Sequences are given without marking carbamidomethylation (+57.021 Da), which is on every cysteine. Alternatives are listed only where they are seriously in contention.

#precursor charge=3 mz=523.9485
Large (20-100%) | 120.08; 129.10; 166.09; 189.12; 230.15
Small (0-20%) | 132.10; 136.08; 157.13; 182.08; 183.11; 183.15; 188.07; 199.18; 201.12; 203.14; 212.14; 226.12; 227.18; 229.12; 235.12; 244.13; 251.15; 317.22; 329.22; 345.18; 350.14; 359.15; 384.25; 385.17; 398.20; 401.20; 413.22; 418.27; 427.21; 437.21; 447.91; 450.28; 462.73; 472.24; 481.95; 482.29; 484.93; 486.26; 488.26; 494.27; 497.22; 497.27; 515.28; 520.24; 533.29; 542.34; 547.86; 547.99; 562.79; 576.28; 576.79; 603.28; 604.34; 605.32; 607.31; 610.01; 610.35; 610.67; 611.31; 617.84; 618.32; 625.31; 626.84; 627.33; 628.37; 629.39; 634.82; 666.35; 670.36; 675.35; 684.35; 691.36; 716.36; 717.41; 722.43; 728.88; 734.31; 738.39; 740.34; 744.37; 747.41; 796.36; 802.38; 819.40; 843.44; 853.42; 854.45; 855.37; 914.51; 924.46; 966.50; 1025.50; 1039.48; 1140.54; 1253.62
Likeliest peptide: IDKDMIHIADTKVA - 0.99
Modifications: none; Mass error: +0.3 ppm; Bond coverage: 12 of 13; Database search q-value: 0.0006; Taxon: Homo sapiens; Precursor neutral mass: 1568.824 Da; Peptide ends: one end was not made by the enzyme
Fragment matches: 189.12 [y2], 317.22 [y3], 418.27 [y4], 533.29 [y5], 604.34 [y6], 717.41 [y7], 607.31 [y11 2+], 447.91 [y12 3+], 728.88 [y13 2+], 486.26 [y13 3+], 229.12 [b2], 472.24 [b4], 603.28 [b5], 716.36 [b6], 853.42 [b7], 427.21 [b7 2+], 966.50 [b8], 576.79 [b10 2+], 1253.62 [b11], 691.36 [b12 2+], 515.28 [y5-H2O], 201.12 [a2], 329.22 [a3], 345.18 [internal DTK], 359.15 [internal DKD], 401.20 [internal IADT], 437.21 [internal HIAD], 488.26 [internal KDMI], 497.22 [internal DMIH]

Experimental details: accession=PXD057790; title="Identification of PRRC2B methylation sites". The biological material was derived from Homo sapiens. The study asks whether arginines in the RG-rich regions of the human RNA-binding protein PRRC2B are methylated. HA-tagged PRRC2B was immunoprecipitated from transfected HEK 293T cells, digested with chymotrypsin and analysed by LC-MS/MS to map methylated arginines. Cleaved with chymotrypsin. MS2 spectra: HCD, acquired on Q Exactive.